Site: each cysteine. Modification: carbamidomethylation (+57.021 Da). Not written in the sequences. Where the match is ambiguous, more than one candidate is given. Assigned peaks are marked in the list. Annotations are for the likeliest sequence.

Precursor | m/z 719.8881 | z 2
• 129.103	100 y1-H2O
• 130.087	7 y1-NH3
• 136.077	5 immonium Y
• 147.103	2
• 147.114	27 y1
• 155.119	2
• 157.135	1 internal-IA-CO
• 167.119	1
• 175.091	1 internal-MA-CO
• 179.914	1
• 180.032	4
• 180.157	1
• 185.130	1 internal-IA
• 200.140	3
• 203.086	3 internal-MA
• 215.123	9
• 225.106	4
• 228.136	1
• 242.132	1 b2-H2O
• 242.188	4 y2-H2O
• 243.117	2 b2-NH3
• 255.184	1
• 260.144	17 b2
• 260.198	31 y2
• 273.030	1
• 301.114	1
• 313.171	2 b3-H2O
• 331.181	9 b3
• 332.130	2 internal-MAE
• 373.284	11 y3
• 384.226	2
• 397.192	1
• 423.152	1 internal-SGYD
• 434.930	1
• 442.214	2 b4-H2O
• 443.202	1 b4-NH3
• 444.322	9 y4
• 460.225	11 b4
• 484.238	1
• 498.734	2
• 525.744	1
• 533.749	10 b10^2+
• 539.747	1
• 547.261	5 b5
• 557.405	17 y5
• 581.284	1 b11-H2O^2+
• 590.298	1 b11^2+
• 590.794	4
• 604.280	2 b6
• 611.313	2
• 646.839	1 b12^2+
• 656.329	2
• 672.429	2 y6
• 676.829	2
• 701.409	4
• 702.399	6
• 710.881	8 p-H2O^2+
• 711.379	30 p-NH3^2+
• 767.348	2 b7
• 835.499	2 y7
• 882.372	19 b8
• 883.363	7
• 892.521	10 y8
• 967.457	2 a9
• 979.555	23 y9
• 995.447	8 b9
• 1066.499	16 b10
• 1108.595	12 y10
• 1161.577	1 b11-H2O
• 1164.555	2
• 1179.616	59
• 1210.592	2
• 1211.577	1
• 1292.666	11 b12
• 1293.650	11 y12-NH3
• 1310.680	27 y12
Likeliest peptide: KMAESGYDIALLK
Certainty: almost certain
Calculated mass: 1437.7538 Da
Mass error: +5.5 ppm
Backbone bonds with an ion: 12 of 12
Protein: Coagulation factor XI (F11, P03951)
Protein positions: 473-485
Species: Homo sapiens
Measured neutral mass: 1437.762 Da
Order not fixed by the main ion series: none

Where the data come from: The sample was obtained from Homo sapiens. The data were collected using HCD fragmentation.